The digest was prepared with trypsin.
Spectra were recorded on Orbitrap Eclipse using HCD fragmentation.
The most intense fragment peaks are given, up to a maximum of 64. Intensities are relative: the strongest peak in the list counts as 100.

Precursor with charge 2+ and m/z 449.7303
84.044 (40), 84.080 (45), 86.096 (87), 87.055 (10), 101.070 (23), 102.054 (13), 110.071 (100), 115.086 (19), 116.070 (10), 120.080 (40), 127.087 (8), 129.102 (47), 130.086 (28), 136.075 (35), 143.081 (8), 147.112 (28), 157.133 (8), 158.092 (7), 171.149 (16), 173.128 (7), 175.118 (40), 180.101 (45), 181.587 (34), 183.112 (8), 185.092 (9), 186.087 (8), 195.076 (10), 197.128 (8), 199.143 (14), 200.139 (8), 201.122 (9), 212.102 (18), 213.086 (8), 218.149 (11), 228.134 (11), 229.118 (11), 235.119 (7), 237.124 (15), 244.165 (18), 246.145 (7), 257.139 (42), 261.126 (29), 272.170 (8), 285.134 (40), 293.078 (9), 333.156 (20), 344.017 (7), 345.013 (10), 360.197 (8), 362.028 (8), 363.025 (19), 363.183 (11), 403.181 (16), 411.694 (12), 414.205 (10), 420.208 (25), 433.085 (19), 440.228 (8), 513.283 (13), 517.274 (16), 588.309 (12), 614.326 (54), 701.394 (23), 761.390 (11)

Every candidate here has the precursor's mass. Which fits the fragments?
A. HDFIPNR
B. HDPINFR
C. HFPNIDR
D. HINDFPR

C, peptide HFPNIDR. Matches among the b and y ions: 2 for A, 2 for B, 5 for C and 3 for D.

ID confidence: 95%
Fragment ions:
| m/z | ion |
|---|---|
| 86.096 | immonium L/I |
| 87.055 | immonium N |
| 110.071 | immonium H |
| 120.080 | immonium F |
| 158.092 | y1-NH3 |
| 175.118 | y1 |
| 257.139 | a2 |
| 285.134 | b2 |
| 517.274 | y4 |
| 614.326 | y5 |
| 761.390 | y6 |